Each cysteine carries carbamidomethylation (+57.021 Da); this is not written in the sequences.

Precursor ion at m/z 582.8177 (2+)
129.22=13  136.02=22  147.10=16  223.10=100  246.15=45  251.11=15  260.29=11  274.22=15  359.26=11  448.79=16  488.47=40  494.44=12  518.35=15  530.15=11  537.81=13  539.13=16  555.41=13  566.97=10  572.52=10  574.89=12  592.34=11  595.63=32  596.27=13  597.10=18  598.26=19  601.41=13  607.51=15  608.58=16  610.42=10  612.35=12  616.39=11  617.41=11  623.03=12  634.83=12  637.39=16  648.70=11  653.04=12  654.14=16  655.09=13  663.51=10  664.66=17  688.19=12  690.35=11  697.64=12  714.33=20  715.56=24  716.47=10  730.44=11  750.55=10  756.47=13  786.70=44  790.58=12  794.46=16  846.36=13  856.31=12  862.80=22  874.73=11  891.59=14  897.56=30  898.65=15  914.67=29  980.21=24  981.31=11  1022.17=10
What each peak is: y1 +K = 147.10, y2 +L = 260.29, y3 +V = 359.26, y4 +E = 488.47, y5 +I = 601.41, y6 +N = 715.56, y7 +A = 786.70, y8 +Q = 914.67, b2 +SY = 251.11, y1-18 = 129.22, y8-17 = 897.56, a2 = 223.10, immonium Y = 136.02, y6 iso1 = 716.47, y8-17 iso1 = 898.65
Interpretation: SYQANIEVLK
Est. probability: 0.99
Formula: C52H85N13O17
Calculated mass: 1163.6186 Da
Bonds covered: 8 of 9
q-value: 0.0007
Protein: Flagellar basal-body rod protein FlgC (flgC, P57420)
Observed mass: 1163.621 Da

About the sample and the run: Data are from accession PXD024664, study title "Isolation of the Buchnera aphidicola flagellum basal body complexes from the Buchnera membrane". The sample analysed here came from Buchnera aphidicola str. APS (Acyrthosiphon pisum). Experimental condition: strain: APS (symbiont of Acyrthosiphon pisum); material: Buchnera cells isolated from pea aphids; host: Acyrthosiphon pisum line LSR1, 4th instar. Protease used: trypsin. Instrument of acquisition: Orbitrap Fusion. Low-resolution MS/MS; allow 0.5 m/z on fragment masses.